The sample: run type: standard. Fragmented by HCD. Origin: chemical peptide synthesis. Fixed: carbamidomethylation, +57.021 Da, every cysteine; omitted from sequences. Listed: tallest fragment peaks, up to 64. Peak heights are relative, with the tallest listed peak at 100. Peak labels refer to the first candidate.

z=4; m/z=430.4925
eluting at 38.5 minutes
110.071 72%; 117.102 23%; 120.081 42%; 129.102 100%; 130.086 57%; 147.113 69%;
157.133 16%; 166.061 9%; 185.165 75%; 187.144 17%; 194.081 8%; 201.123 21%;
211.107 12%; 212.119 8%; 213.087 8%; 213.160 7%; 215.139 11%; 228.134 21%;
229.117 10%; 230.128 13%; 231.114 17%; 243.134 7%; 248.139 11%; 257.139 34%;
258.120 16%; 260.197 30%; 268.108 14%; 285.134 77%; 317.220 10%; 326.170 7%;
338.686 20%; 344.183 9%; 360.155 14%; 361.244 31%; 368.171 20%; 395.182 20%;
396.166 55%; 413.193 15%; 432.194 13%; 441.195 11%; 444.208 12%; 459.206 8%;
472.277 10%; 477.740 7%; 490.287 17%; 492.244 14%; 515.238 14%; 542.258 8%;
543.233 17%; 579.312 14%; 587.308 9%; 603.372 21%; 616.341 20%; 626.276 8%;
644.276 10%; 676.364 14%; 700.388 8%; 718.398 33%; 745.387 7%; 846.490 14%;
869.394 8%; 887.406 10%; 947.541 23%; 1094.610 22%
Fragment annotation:
m/z 129.102: y1-H2O
m/z 285.134: int(FH)
m/z 185.165: a2
m/z 110.071: imm(H)
m/z 147.113: y1
m/z 130.086: y1-NH3
m/z 120.081: imm(F)
m/z 257.139: int(FH-CO)
m/z 718.398: y6
m/z 361.244: y3
m/z 260.197: y2
m/z 947.541: y8
m/z 1094.610: y9
m/z 603.372: y5
m/z 228.134: int(VQ)
m/z 201.123: int(DL-CO)
m/z 616.341: y10++
m/z 490.287: y4
m/z 187.144: int(TL-CO)
m/z 413.193: int(QFH)
m/z 846.490: y7
m/z 492.244: int(FTKD)
m/z 215.139: int(TL)
m/z 472.277: y4-H2O
m/z 229.117: int(DL)
m/z 344.183: int(LET)
m/z 700.388: y6-H2O
m/z 459.206: int(DLET)
m/z 243.134: int(LE)
m/z 213.160: b2
m/z 745.387: y12-NH3++
m/z 326.170: int(LET-H2O)
Interpretation: LVQFHFTKDLETLK
Chance of being right: 99%
Other contenders: -
Calculated monoisotopic mass: 1717.9403 Da
Matched intensity: 67%
Precursor neutral mass: 1717.941 Da